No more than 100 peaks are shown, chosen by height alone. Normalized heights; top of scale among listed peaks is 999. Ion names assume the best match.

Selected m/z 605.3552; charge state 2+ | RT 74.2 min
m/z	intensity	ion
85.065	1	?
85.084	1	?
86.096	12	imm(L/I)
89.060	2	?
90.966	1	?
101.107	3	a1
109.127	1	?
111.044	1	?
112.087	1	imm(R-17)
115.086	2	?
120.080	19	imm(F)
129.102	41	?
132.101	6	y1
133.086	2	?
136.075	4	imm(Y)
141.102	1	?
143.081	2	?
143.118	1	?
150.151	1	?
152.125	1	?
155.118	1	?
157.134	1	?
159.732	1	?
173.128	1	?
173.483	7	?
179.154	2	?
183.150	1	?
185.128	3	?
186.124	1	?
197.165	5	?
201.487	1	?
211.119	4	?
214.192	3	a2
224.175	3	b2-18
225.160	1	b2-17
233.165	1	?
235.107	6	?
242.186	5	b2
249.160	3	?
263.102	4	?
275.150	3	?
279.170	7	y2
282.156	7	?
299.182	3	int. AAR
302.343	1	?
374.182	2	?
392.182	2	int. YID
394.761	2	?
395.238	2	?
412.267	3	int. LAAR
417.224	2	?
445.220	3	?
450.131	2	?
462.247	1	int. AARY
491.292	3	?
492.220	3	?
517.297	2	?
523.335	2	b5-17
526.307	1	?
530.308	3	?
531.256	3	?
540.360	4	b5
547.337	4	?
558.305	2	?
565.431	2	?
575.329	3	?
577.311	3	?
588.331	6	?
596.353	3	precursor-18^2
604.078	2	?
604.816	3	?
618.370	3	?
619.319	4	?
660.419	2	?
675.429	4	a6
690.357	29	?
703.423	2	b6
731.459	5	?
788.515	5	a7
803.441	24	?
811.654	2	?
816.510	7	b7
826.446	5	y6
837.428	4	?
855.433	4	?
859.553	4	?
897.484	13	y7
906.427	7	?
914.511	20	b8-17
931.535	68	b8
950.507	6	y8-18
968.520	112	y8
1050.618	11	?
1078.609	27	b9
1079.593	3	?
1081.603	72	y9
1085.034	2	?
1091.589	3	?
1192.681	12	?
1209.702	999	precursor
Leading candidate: KLAARYIDFL
Match confidence: near certain
Formula: C58H92N14O14
Monoisotopic mass: 1208.6917 Da
Bonds covered: 9 of 9
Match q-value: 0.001
Precursor neutral mass: 1208.696 Da
Residues whose order the peaks leave open: none

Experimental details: The sample originates from Homo sapiens. Conditions of this sample: run type: fraction series; strain: SK-N-MC expressing HLA-A*02:01; material: cells; health: Ewing sarcoma; treatment: untreated; extract: HLA class I peptides (bb7.2 immunoprecipitation); fraction: 2. No protease was used to prepare these peptides. Mass spectrometer: Orbitrap Fusion.